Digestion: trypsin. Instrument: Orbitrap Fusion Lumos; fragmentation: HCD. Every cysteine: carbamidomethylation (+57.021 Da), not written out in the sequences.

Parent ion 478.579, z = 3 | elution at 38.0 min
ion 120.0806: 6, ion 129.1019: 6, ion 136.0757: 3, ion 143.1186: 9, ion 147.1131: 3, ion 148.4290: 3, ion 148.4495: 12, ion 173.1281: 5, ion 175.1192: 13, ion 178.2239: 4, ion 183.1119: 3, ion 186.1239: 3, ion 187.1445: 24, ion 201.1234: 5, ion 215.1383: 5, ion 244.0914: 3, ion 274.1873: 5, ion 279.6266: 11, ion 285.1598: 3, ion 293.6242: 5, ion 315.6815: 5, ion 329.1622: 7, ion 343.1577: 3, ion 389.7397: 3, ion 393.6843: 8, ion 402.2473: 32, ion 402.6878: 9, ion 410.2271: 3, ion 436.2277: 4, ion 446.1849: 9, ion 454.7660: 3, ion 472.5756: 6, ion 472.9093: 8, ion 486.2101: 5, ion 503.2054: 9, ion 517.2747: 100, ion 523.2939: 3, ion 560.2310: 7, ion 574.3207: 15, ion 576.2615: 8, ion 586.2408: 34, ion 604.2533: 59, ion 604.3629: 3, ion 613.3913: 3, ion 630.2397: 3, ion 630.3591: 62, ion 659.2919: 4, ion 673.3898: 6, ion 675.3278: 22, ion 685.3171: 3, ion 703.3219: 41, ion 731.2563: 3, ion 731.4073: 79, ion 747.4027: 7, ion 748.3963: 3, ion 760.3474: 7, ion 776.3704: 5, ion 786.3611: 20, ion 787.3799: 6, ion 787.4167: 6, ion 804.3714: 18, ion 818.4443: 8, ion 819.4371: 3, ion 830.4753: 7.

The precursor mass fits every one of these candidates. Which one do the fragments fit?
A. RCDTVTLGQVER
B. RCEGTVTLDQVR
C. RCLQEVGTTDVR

B. In terms of matched b and y ions, the counts are 1 for A, 14 for B and 3 for C.

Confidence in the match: 0.99
Peak identities: 175.1192: y1, 274.1873: y2, 402.2473: y3, 517.2747: y4, 630.3591: y5, 315.6815: y5^2, 731.4073: y6, 830.4753: y7, 446.1849: b3, 503.2054: b4, 604.2533: b5, 703.3219: b6, 804.3714: b7, 402.6878: b7^2, 586.2408: b5-18, 293.6242: b5-18^2, 685.3171: b6-18, 343.1577: b6-18^2, 786.3611: b7-18, 393.6843: b7-18^2, 576.2615: a5, 675.3278: a6, 776.3704: a7, 472.5756: prec-18^3, 173.1281: int. TV-28, 183.1119: int. TV-18, 187.1445: int. TL-28, 201.1234: int. TV, 215.1383: int. TL, 244.0914: int. DQ, 472.9093: prec-18^3 isotope